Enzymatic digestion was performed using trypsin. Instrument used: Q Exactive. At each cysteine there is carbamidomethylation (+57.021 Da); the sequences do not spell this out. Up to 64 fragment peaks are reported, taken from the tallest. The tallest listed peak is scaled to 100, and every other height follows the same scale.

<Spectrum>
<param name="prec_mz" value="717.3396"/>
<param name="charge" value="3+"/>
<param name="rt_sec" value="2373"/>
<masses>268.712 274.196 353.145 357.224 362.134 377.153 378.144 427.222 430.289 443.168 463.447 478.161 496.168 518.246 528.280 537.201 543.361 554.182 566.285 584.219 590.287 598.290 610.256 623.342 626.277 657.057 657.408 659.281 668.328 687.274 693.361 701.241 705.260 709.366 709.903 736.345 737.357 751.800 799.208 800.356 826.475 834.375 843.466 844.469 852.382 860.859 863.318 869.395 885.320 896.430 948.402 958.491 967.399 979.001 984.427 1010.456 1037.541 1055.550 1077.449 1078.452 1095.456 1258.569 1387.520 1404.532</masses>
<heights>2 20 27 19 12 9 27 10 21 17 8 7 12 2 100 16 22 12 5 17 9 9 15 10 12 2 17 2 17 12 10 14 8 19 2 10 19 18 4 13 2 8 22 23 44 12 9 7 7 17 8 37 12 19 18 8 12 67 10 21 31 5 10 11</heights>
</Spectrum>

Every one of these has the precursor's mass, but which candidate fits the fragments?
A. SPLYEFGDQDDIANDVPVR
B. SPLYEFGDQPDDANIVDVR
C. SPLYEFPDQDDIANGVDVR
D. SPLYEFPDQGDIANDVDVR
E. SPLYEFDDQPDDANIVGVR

Pick E, SPLYEFDDQPDDANIVGVR. The b and y ion matches total 2 for A, 2 for B, 4 for C, 2 for D and 11 for E.

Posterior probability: 98%
Assignments: y5 (543.361); y6 (657.408); y8 (843.466); y9 (958.491); y10 (1055.550); y10^2 (528.280); b5 (590.287); b6 (737.357); b7 (852.382); b8 (967.399); b9 (1095.456); y10-H2O (1037.541); b7-H2O (834.375); b9-H2O (1077.449); b9-NH3 (1078.452); b12-H2O (1404.532); internal-PDDANI (626.277); y8 M+1 (844.469)